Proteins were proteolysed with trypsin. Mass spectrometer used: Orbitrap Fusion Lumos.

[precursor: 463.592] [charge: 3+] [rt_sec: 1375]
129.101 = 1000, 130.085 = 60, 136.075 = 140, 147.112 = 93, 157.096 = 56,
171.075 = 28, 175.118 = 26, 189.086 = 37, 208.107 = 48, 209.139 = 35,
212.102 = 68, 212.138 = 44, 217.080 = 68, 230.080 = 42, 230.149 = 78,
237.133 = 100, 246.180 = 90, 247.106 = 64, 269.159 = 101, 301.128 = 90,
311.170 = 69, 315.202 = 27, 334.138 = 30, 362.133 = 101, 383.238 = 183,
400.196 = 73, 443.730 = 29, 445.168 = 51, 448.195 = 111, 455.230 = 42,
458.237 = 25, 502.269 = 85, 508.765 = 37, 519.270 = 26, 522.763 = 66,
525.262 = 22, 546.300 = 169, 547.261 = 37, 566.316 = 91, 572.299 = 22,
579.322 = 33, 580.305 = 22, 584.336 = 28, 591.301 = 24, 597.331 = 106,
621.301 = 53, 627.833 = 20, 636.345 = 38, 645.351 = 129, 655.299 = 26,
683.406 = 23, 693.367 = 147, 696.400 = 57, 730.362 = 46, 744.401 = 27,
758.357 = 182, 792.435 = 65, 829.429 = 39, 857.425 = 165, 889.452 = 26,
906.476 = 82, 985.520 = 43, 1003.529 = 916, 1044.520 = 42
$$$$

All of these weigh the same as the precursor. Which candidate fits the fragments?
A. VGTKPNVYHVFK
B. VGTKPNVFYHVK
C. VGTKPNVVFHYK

Option: B; peptide: VGTKPNVFYHVK.

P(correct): 0.99
Interpreted peaks: a2 129.10 | y1-NH3 130.09 | Y immonium 136.08 | y1 147.11 | b2 157.10 | int. HV-CO 209.14 | int. PN 212.10 | a3 230.15 | int. HV 237.13 | y2 246.18 | int. YH 301.13 | int. PNV 311.17 | y3 383.24 | int. YHV 400.20 | int. FYH 448.20 | int. PNVF 458.24 | y8^2 502.27 | y4 546.30 | int. VFYH 547.26 | y9^2 566.32 | b10^2 572.30 | b6-H2O 579.32 | b6-NH3 580.31 | b6 597.33 | int. PNVFY 621.30 | y11-H2O^2 636.35 | y11^2 645.35 | y5 693.37 | b7 696.40 | int. PNVFYH 758.36 | y6 792.44 | y7-NH3 889.45 | y7 906.48 | y8 1003.53